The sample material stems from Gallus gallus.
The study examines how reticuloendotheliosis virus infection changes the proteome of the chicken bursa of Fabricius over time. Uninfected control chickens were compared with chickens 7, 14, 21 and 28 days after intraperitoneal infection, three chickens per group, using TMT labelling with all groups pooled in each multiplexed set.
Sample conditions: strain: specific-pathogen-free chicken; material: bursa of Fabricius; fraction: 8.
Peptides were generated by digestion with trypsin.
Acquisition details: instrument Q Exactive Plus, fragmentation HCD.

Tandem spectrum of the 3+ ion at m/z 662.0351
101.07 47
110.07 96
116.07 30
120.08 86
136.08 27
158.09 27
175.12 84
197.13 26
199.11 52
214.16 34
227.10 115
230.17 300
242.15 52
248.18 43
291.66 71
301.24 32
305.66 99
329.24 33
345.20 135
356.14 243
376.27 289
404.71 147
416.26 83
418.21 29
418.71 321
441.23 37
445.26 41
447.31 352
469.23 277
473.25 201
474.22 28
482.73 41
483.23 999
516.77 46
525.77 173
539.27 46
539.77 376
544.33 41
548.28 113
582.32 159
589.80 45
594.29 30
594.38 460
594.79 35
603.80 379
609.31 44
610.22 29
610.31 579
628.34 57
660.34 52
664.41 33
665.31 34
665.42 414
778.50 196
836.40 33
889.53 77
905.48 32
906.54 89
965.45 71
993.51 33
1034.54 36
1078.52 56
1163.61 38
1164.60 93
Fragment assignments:
| m/z | ion |
|---|---|
| 376.27 | y1 +K[TMT6plex] |
| 447.31 | y2 +A |
| 594.38 | y3 +F |
| 665.42 | y4 +A |
| 778.50 | y5 +L |
| 345.20 | b1 +[TMT6plex]-D |
| 473.25 | b2 +Q |
| 610.31 | b3 +H |
| 305.66 | b3²⁺ |
| 418.71 | b5²⁺ +PE |
| 965.45 | b6 +E |
| 483.23 | b6²⁺ |
| 539.77 | b7²⁺ +I |
| 603.80 | b8²⁺ +Q |
| 660.34 | b9²⁺ +L |
| 889.53 | y6-NH3 |
| 594.79 | b8-H2O²⁺ |
| 445.26 | a2 |
| 582.32 | a3 |
| 199.11 | internal PE-CO |
| 214.16 | internal IQ-CO |
| 227.10 | internal PE |
| 242.15 | internal IQ |
| 356.14 | internal PEE |
| 469.23 | internal PEEI |
| 101.07 | imm. Q |
| 110.07 | imm. H |
| 120.08 | imm. F |
| 230.17 | intact tag |
Putative IDs:
1) [TMT6plex]-DQHPEEIQLAFAK[TMT6plex]: very strong
Elemental formula: C84[13C]8H144N20[15N]2O26 | Theoretical neutral mass: 1983.0831 Da | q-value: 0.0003 | Order not fixed by the main ion series: P4-E5